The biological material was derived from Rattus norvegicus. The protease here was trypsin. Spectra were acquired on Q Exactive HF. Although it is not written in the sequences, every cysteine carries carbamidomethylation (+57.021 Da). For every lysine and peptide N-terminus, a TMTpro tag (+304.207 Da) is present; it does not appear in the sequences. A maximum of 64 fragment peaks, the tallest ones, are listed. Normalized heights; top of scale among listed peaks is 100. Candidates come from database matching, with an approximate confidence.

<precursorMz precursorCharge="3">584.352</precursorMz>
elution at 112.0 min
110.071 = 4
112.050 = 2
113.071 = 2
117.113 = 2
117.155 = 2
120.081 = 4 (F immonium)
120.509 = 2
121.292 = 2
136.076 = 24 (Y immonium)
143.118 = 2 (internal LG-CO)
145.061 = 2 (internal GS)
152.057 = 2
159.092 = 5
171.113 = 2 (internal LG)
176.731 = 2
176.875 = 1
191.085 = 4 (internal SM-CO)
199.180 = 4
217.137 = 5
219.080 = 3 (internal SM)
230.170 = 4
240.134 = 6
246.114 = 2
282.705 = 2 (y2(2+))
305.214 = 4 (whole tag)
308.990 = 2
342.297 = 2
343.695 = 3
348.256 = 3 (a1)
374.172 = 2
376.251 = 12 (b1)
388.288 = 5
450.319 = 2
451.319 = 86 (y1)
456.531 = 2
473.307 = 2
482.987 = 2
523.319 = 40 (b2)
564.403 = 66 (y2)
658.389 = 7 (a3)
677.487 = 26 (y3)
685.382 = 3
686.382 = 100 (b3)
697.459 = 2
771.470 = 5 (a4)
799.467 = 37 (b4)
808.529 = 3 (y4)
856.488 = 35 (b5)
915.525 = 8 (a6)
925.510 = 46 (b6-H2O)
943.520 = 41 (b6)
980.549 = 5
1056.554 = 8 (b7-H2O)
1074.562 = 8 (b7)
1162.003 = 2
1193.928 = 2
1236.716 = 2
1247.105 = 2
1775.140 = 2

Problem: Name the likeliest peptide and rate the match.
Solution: AFYLGSMLIK, probability 99%

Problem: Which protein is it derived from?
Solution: Ankyrin repeat and sterile alpha motif domain-containing protein 1B (Anks1b, P0C6S7), residues 1064 to 1073 (other genes whose proteins hold it: 1).

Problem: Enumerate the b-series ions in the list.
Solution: b1, b2, b3, b4, b5, b6 and b7.

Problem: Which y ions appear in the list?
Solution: y1, y2, y3 and y4.

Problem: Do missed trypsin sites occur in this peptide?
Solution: It has none.